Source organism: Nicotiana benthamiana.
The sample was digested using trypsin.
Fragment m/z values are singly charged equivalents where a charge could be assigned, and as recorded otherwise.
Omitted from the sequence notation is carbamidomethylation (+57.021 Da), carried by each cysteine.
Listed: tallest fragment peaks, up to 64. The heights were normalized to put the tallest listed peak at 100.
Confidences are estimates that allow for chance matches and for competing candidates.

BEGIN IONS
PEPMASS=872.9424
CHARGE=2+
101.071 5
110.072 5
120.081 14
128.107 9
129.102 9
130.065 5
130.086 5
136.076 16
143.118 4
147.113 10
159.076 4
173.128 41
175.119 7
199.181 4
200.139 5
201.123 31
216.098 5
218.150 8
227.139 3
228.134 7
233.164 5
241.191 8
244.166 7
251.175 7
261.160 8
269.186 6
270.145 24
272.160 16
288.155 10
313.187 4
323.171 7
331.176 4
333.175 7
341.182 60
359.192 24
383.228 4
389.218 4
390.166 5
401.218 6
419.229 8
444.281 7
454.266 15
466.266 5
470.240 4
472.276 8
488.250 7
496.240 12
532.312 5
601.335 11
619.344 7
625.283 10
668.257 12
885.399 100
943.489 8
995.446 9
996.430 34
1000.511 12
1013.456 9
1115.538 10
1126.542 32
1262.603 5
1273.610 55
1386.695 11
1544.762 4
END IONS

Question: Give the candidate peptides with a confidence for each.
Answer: SISAIFLQPYEYDAK
Assignment confidence: very high

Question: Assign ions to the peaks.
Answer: 147.113 -> y1, 218.150 -> y2, 333.175 -> y3, 496.240 -> y4, 625.283 -> y5, 885.399 -> y7, 1013.456 -> y8, 1126.542 -> y9, 1273.610 -> y10, 1386.695 -> y11, 1544.762 -> y13, 201.123 -> b2, 288.155 -> b3, 359.192 -> b4, 472.276 -> b5, 619.344 -> b6, 129.102 -> y1-18, 130.086 -> y1-17, 200.139 -> y2-18, 995.446 -> y8-18, 996.430 -> y8-17, 270.145 -> b3-18, 341.182 -> b4-18, 454.266 -> b5-18, 601.335 -> b6-18, 173.128 -> a2, 444.281 -> a5, 159.076 -> int SA, 233.164 -> int IF-28, 261.160 -> int IF, 272.160 -> int ISA, 389.218 -> int FLQ, 390.166 -> int PYE, 419.229 -> int SAIF, 668.257 -> int PYEYD, 101.071 -> imm. Q, 120.081 -> imm. F, 136.076 -> imm. Y